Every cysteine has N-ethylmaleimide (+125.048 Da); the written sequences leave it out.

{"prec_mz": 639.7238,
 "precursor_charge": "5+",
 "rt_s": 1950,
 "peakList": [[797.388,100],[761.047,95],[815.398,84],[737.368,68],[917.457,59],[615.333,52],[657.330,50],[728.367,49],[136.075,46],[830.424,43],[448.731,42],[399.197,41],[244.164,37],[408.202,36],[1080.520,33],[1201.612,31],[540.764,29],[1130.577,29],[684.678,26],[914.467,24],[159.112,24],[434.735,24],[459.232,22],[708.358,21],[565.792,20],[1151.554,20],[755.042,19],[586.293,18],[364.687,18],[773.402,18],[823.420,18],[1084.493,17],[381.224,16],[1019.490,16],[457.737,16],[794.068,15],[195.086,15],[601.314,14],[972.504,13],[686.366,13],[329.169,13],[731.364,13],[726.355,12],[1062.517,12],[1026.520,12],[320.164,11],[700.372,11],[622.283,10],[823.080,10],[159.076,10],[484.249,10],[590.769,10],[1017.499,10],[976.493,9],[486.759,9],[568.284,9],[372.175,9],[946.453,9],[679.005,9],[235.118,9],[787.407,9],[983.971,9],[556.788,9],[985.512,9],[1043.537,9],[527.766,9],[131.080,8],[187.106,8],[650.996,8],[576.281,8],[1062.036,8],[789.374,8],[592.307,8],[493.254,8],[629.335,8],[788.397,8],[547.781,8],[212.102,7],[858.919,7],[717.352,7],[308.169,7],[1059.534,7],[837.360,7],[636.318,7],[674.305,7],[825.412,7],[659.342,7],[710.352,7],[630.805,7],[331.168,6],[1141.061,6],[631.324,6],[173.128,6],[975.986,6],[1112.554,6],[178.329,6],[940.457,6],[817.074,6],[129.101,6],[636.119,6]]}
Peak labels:
129.101 → y1-H2O
131.080 → int(AS-CO)
136.075 → immonium Y
159.076 → int(AS)
159.112 → int(SV-CO)
187.106 → int(SV)
235.118 → int(PH)
244.164 → y2
308.169 → y5++
320.164 → b7-H2O++
329.169 → b7++
331.168 → b3
364.687 → b8++
372.175 → int(PHH)
381.224 → y3
399.197 → b9-H2O++
408.202 → b9++
448.731 → b10-H2O++
457.737 → b10++
459.232 → y9++
484.249 → b11-H2O++
493.254 → b11++
527.766 → b12-H2O++
540.764 → y10++
568.284 → b6-H2O
576.281 → y11++
586.293 → b6
615.333 → y5
629.335 → a7
636.119 → precursor-H2O^5
636.318 → precursor-NH3^5
650.996 → y19+++
657.330 → b7
684.678 → y20+++
686.366 → y6
700.372 → a8
708.358 → y21+++
710.352 → b8-H2O
728.367 → b8
737.368 → y22+++
761.047 → y23+++
773.402 → y7
787.407 → a9
794.068 → y24+++
797.388 → b9-H2O
815.398 → b9
823.080 → y25+++
823.420 → y25+++ isotope
830.424 → y8
914.467 → b10
917.457 → y9
975.986 → y19++
976.493 → y19++ isotope
985.512 → b11
1026.520 → y20++
1062.036 → y21++
1062.517 → y10-H2O
1080.520 → y10
1130.577 → b24-H2O++
1141.061 → y23++
1151.554 → y11
Call: SSRPASAASVASATTARPSSSLAYSGSAPHHPK
Est. probability: 99%
Modifications: none; Calculated mass: 3193.5865 Da; Share of listed intensity explained: 78%; Cleavages seen: 19 of 32; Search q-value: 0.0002; From protein: FGENESH: predicted gene_10.68 protein (FGENESH: predicted gene_10.68, A0A0K3CLR0); Protein's organism: Rhodotorula toruloides

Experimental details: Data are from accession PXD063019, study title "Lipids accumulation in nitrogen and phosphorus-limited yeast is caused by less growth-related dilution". Organisms in this study: Yarrowia lipolytica and Rhodotorula toruloides. Sample details: strain: IFO0880; material: cells; method: label-free data-dependent acquisition, Orbitrap Fusion Lumos. Cleaved with trypsin. Frag. method: HCD.